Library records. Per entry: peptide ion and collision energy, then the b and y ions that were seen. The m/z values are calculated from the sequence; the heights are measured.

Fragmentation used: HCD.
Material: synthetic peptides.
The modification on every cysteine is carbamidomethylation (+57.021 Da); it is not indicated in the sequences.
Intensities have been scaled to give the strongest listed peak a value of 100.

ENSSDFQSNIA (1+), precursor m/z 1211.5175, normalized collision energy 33
244.093 91 b2+
331.125 69 b3+
533.184 100 b5+
680.252 91 b6+
808.311 66 b7+
895.343 27 b8+
1122.470 31 b10+

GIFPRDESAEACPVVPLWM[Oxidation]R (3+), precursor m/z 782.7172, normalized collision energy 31
171.113 6 b2+
175.119 4 y1+
318.181 5 b3+
359.689 18 y5++
409.223 8 y6++
487.241 2 b9++
507.284 18 y8++
508.234 4 y3+
551.762 13 b10++
587.280 14 b11++
667.296 4 b12++
718.370 100 y5+
817.439 26 y6+
902.437 4 b8+
916.507 9 y7+
973.474 14 b9+
1013.560 79 y8+
1014.985 3 y17++
1102.516 29 b10+
1173.553 50 b11+
1333.584 48 b12+
1628.774 3 b15+

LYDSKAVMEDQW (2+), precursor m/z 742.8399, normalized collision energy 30
205.097 100 y1+
277.155 49 b2+
333.156 25 y2+
392.182 27 b3+
448.183 9 y3+
479.214 15 b4+
519.252 2 b9++
547.253 4 y9++
576.766 6 b10++
607.309 20 b5+
678.346 48 b6+
708.266 11 y5+
777.414 60 b7+
807.334 3 y6+
908.455 26 b8+
1006.466 5 y8+
1037.497 19 b9+
1093.498 10 y9+
1152.524 21 b10+
1208.525 26 y10+
1280.583 19 b11+
1371.589 6 y11+

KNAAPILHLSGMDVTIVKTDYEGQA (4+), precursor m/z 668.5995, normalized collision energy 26
218.114 15 y2+
275.135 14 y3+
385.219 9 b4+
404.178 3 y4+
423.253 21 b8++
450.240 7 b13+++
479.795 16 b9++
516.945 27 b15+++
523.311 9 b10++
551.822 7 b11++
617.342 19 b12++
662.343 12 y12++
674.856 100 b13++
702.386 33 b20+++
724.390 94 b14++
756.740 17 b21+++
774.914 96 b15++
799.754 68 b22+++
818.761 42 b23+++
831.456 68 b16++
880.990 82 b17++
911.411 9 y8+
1010.479 13 y9+

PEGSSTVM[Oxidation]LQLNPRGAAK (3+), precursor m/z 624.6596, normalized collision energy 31
147.113 21 y1+
218.150 5 y2+
227.103 64 b2+
284.124 16 b3+
300.185 4 y6++
346.208 5 y4+
371.156 11 b4+
413.748 6 y8++
477.778 5 y9++
534.320 11 y10++
559.236 9 b6+
599.362 39 y6+
607.837 18 y11++
657.372 13 y12++
707.895 11 y13++
713.405 35 y7+
751.411 14 y14++
805.340 14 b8+
823.438 100 y16++
826.489 43 y8+
863.433 9 b17++
887.959 57 y17++
918.424 7 b9+
954.548 23 y9+
1067.632 20 y10+
1214.667 10 y11+

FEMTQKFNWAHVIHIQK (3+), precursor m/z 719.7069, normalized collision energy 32
147.113 51 y1+
275.171 27 y2+
277.118 100 b2+
388.255 12 y3+
408.159 9 b3+
525.314 31 y4+
638.398 26 y5+
696.880 7 y11++
710.827 23 b11++
737.467 17 y6+
760.361 11 b12++
760.928 21 y12++
874.526 30 y7+
885.433 10 b14++